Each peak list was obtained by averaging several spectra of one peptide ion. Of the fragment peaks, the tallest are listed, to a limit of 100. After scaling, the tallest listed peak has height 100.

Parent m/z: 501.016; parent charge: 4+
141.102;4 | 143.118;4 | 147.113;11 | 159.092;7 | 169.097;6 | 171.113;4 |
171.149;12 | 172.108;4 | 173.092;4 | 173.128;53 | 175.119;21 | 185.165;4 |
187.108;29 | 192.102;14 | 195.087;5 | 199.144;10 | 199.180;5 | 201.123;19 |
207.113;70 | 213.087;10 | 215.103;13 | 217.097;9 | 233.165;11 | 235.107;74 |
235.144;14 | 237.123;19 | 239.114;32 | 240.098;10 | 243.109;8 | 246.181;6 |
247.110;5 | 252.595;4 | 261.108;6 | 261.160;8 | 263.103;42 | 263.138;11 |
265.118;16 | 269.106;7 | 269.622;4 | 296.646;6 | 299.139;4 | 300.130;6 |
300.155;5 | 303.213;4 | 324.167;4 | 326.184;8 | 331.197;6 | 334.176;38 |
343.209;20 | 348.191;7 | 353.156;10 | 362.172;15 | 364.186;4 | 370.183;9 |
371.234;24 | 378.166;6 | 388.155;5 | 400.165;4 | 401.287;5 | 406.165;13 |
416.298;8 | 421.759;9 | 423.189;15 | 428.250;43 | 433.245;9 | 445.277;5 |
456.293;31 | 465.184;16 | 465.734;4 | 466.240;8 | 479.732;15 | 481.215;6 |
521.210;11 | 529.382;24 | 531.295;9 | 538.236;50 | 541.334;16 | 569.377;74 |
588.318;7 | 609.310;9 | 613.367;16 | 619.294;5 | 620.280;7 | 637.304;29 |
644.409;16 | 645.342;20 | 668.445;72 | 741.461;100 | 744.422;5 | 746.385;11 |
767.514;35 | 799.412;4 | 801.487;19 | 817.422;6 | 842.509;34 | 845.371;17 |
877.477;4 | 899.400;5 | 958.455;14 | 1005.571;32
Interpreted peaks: 147.11 y1; 246.18 y2; 531.30 y5; 588.32 y6; 645.34 y7; 746.39 y8; 817.42 y9; 269.11 b2; 406.17 b3; 845.37 b7; 423.19 b7++; 958.46 b8; 479.73 b8++; 799.41 y9-H2O; 388.16 b3-H2O; 243.11 b4-H2O++
Likeliest peptide: MHHPDINLILATGGPGMVK, probability 90%
Molecular formula: C88H145N25O24S2
Bonds covered: 11 of 18
Source protein: Bifunctional aldehyde-alcohol dehydrogenase AdhE (adhE, P0A9Q7)
Taxon: Escherichia coli
Order not fixed by the main ion series: M1-H2, P4-N7, P15-M17

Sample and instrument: The sample was obtained from Escherichia coli. Spectra were acquired by HCD fragmentation.